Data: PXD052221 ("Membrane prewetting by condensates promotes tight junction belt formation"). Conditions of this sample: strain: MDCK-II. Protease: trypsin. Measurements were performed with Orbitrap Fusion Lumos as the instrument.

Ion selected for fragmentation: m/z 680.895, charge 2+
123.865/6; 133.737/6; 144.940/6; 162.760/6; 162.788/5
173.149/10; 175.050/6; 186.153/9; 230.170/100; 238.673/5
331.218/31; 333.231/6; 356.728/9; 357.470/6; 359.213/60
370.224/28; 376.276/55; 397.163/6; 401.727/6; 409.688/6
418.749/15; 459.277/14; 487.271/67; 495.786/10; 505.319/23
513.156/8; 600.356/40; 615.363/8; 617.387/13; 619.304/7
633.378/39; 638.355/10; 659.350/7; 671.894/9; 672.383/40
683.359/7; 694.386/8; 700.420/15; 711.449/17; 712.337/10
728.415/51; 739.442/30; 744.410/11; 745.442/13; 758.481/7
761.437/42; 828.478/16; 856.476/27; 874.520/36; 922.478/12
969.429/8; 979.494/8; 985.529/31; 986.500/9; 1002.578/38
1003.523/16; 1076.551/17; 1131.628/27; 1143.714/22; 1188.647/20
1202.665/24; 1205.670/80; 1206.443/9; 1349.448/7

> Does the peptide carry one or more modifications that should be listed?
Affirmative: a TMT 6/10/11-plex tag on the N-terminus and a TMT 6/10/11-plex tag on K7.

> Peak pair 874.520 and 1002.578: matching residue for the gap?
The peaks are 128.058 apart, matching glutamine (Q) with residue mass 128.059.

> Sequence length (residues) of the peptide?
7 residues in total.

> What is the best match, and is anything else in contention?
[TMT6plex]-EQLQQEK[TMT6plex] 99%

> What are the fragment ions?
230.170 = cleaved tag | 487.271 = b2 | 359.213 = b1 | 376.276 = y1 | 728.415 = b4 | 761.437 = y4 | 672.383 = p-NH3 2+ | 600.356 = b3 | 633.378 = y3 | 1002.578 = y6 | 874.520 = y5 | 331.218 = a1 | 856.476 = b5 | 505.319 = y2 | 828.478 = a5 | 700.420 = a4 | 459.277 = a2 | 744.410 = y4-NH3 | 671.894 = p-H2O 2+ | 615.363 = y3-H2O

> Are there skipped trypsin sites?
No site was missed.

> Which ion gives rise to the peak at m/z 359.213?
It is b1 at m/z 359.213: the first residue (E), charge 1+.

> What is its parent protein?
Plectin (PLEC, A0A8I3N0L9), residues 1325 to 1331 (other genes whose proteins hold it: 1).